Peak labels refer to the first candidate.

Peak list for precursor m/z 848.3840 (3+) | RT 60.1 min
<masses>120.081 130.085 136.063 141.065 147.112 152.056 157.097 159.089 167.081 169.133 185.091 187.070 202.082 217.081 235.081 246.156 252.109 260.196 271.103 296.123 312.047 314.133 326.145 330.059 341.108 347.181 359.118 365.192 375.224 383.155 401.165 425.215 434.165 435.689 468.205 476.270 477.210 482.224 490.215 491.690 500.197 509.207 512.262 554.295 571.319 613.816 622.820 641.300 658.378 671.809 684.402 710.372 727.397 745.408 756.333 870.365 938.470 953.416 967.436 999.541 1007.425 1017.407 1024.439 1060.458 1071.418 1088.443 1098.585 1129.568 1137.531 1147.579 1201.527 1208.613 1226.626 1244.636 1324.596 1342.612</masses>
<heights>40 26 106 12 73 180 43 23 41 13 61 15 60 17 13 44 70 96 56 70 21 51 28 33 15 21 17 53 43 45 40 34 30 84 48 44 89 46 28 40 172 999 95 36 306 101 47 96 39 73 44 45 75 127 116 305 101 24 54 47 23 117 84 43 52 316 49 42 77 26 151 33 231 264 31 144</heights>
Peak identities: 509.207 = b8++, 1088.443 = b9, 870.365 = b7, 1244.636 = y12-H3PO4, 500.197 = b8-H2O++, 1201.527 = b10, 1342.612 = y12, 745.408 = y7-H3PO4, 1017.407 = b8, 756.333 = b6, 260.196 = y2, 641.300 = b5, 512.262 = b4, 435.689 = b7++, 1024.439 = b9-CH4SO, 1137.531 = b10-CH4SO, 147.112 = y1, 671.809 = y12++, 296.123 = internal-PSE-H2O, 252.109 = b2, 185.091 = internal-PS, 365.192 = b3, 1071.418 = b9-NH3, 314.133 = internal-PSE, 622.820 = y12-H3PO4++, 476.270 = y4, 375.224 = y3, 157.097 = internal-PS-CO, 167.081 = internal-PS-H2O, 401.165 = internal-PSES, 120.081 = F immonium, 658.378 = y6-H3PO4, 1324.596 = y12-H2O, 1147.579 = y11-H3PO4, 130.085 = y1-NH3, 347.181 = b3-H2O, 359.118 = internal-EDN, 217.081 = internal-SE, 341.108 = internal-EDN-H2O, 235.081 = b2-NH3
Assignment: HNLFEDNM[+15.9949]ALPSESVSS[+79.9663]LTDLK
P(correct): 0.70
Other candidates: HNLFEDNM[+15.9949]ALPSESVS[+79.9663]SLTDLK 0.25
These differ only in where the modification sits.
From protein: Protein Niban 1 (Niban1, Q3UW53)
Organism: Mus musculus
Measured neutral mass: 2542.130 Da

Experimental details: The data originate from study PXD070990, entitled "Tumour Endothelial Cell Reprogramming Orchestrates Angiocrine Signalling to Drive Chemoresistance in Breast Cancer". The biological source of the sample is Mus musculus. The sample: strain: MMTV-PyMT tumour-derived cancer cells; material: cultured tumour epithelial cells; time: 2 days; extract: phosphopeptides (TiO2 enrichment). Proteolysis: trypsin. Data were collected on Q Exactive.